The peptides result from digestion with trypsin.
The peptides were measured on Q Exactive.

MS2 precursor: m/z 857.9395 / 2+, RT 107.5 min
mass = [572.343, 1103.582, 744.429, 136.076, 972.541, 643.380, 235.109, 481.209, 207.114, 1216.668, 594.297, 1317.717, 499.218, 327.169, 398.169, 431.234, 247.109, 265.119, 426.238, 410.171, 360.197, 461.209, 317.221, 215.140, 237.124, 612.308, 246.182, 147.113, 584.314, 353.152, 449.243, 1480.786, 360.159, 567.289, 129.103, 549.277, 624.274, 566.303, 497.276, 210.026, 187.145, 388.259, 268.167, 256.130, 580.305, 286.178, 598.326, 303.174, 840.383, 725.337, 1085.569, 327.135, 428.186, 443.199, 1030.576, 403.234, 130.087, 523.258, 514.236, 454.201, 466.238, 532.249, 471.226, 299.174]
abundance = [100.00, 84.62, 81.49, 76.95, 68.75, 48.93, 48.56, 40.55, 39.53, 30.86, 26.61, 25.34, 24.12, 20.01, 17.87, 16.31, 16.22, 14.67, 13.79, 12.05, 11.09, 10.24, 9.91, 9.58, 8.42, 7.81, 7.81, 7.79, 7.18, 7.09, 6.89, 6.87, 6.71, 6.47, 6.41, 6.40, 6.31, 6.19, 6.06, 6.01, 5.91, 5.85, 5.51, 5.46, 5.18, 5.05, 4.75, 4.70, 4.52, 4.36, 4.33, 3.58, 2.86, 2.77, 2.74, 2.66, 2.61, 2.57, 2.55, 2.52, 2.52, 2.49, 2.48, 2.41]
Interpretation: AYYTLMDITAPSAAVK (prob. 0.99)
Monoisotopic mass: 1713.8648 Da
Error: -0.2 ppm
Bonds covered: 12 of 15
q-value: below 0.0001
Observed mass: 1713.864 Da
Peak labels: 147.113 = y1 | 246.182 = y2 | 317.221 = y3 | 388.259 = y4 | 572.343 = y6 | 643.380 = y7 | 744.429 = y8 | 972.541 = y10 | 1103.582 = y11 | 1216.668 = y12 | 1317.717 = y13 | 1480.786 = y14 | 235.109 = b2 | 398.169 = b3 | 499.218 = b4 | 612.308 = b5 | 129.103 = y1-H2O | 130.087 = y1-NH3 | 1085.569 = y11-H2O | 481.209 = b4-H2O | 594.297 = b5-H2O | 725.337 = b6-H2O | 207.114 = a2 | 471.226 = a4 | 584.314 = a5 | 187.145 = int(TL-CO) | 215.140 = int(TL) | 237.124 = int(YT-CO) | 247.109 = int(YT-H2O) | 256.130 = int(APS) | 265.119 = int(YT) | 268.167 = int(ITA-H2O) | 286.178 = int(ITA) | 327.135 = int(YY) | 327.169 = int(APSA) | 360.159 = int(LMD) | 410.171 = int(YYT-H2O) | 426.238 = int(PSAAV) | 428.186 = int(YYT) | 461.209 = int(TLMD) | 136.076 = imm(Y)